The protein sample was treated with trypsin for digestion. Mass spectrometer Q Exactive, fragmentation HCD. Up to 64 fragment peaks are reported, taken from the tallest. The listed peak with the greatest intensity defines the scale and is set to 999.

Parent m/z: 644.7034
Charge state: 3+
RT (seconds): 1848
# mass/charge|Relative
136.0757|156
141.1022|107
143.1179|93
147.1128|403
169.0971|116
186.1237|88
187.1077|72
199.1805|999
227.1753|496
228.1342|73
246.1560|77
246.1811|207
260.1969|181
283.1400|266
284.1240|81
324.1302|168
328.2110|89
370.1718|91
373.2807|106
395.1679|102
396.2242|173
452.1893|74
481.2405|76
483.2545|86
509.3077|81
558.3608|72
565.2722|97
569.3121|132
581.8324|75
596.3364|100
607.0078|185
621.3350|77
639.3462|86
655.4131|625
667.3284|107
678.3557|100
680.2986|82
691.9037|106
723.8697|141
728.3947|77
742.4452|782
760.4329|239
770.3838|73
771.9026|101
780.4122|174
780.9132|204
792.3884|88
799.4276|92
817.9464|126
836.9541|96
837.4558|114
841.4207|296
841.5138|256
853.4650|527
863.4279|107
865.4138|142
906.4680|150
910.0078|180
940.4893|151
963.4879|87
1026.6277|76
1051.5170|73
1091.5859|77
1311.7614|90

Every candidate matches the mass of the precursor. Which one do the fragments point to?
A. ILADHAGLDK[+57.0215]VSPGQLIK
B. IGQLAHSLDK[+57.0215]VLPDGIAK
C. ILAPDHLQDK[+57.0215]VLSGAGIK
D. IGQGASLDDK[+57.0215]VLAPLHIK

Best fit: A
The b and y ions that match come to 24 for A, 2 for B, 8 for C and 4 for D.

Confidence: high, 90%
Matched peaks: 199.1805 -> a2; 742.4452 -> y7; 655.4131 -> y6; 853.4650 -> y16++; 227.1753 -> b2; 147.1128 -> y1; 283.1400 -> int PGQ; 841.5138 -> y8; 760.4329 -> y14++; 780.9132 -> b15++ isotope; 607.0078 -> y17+++; 260.1969 -> y2; 910.0078 -> y17++; 780.4122 -> b15++; 396.2242 -> b8++; 324.1302 -> int ADH; 906.4680 -> b9; 569.3121 -> y16+++; 817.9464 -> y15++; 169.0971 -> int VS-H2O; 837.4558 -> b16++ isotope; 373.2807 -> y3; 691.9037 -> y13++; 395.1679 -> int ADHA; 771.9026 -> b15-NH3++; 678.3557 -> b7; 836.9541 -> b16++; 370.1718 -> int SPGQ; 1311.7614 -> y12; 328.2110 -> y6++; 639.3462 -> b12++; 509.3077 -> int PGQLI; 621.3350 -> b6; 1091.5859 -> b10; 1026.6277 -> y9; 187.1077 -> int VS; 558.3608 -> y5